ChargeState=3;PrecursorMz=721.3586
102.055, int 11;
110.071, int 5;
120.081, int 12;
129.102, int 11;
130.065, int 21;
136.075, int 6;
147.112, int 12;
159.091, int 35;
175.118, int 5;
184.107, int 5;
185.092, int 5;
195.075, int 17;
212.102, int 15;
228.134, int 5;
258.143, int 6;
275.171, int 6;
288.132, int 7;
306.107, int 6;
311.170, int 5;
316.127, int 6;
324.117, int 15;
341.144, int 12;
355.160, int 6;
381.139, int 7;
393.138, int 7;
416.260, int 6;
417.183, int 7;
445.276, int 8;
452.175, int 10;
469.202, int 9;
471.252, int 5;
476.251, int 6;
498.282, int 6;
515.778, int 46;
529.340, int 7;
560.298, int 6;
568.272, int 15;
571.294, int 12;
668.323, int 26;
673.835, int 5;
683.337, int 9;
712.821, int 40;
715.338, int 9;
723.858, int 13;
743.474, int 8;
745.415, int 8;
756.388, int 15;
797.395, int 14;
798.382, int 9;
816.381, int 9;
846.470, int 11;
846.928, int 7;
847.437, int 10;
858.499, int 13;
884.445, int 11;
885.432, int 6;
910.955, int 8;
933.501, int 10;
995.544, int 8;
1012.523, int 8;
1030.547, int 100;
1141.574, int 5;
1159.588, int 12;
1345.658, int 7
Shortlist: {"NPEGAVFTWEPSTGKDAVQK isolated at M+1": "90%"}
PTMs: none | Chemical formula: C96H145N25O32 | Calculated mass: 2160.0487 Da | Neutral mass: 2161.054 Da (M+1 peak) | Residues whose order the peaks leave open: N1-P2, G4-A5, G14-K15, A17-V18
Annotation: 102.055 imm E | 120.081 imm F | 129.102 y1-H2O | 147.112 y1 | 159.091 imm W | 184.107 a2 | 185.092 int PS | 195.075 b2-NH3 | 212.102 b2 | 228.134 int VQ | 258.143 y2-NH3 | 275.171 y2 | 288.132 int TW | 316.127 int WE | 324.117 b3-NH3 | 341.144 b3 | 355.160 int PEGA | 381.139 b4-NH3 | 445.276 y4 | 452.175 b5-NH3 | 469.202 b5 | 471.252 int PSTGK | 515.778 y10++ | 560.298 y5 | 568.272 b6 | 571.294 y11-H2O++ | 715.338 b7 | 723.858 y13++ | 745.415 y7 | 797.395 y14++ | 798.382 b8-H2O | 816.381 b8 | 846.470 y8 | 846.928 y15++ | 847.437 y15++ M+1 | 910.955 y17++ | 933.501 y9 | 1030.547 y10 | 1141.574 y11-H2O | 1159.588 y11 | 1345.658 y12

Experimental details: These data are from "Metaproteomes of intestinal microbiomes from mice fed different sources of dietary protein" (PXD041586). Study of how the source of dietary protein changes gut microbiota composition and function in mice, using metaproteomics of fecal samples. Conventional and germ-free C57BL/6J mice were fed a series of defined diets (soy, casein, brown rice, yeast, pea, egg white protein at 20% or 40%) for one week each, with feces collected at the end of each week. Recorded for this sample: strain: C57BL/6J; material: feces; treatment: 20% casein protein diet. Proteins were digested with trypsin. Setup: Q Exactive HF, HCD.